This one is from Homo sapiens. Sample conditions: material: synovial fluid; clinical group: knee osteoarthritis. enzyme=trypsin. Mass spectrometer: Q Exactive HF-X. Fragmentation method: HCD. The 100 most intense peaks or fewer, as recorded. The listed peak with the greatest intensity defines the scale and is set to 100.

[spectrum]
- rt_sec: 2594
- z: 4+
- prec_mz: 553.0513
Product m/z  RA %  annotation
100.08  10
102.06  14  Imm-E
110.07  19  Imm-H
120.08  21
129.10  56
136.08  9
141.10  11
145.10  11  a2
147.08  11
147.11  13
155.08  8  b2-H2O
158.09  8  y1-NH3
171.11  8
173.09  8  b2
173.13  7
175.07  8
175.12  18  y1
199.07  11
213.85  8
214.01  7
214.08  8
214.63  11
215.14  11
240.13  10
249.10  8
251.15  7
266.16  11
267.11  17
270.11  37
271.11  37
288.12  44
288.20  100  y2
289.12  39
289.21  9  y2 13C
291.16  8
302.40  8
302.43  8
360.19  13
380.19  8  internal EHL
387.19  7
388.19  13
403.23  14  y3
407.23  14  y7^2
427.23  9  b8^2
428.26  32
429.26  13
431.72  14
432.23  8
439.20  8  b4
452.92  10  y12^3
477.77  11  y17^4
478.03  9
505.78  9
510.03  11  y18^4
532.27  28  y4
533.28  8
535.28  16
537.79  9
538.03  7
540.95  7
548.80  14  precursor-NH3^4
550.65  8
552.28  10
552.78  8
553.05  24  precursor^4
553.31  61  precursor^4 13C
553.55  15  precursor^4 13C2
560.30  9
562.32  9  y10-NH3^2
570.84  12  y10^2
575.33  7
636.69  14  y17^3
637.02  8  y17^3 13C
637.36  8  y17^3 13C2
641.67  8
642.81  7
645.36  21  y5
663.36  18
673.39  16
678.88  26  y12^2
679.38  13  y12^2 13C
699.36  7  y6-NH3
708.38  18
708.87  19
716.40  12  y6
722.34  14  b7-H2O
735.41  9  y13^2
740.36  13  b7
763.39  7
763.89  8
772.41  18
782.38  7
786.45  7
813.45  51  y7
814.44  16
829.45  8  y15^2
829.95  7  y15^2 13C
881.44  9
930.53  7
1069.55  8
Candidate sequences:
* ATEHLSTLSEKAKPALEDLR (very high)
PTMs: none; Elemental formula: C95H161N27O33; Mass error: +0.5 ppm; Organism: Homo sapiens; Neutral mass: 2208.176 Da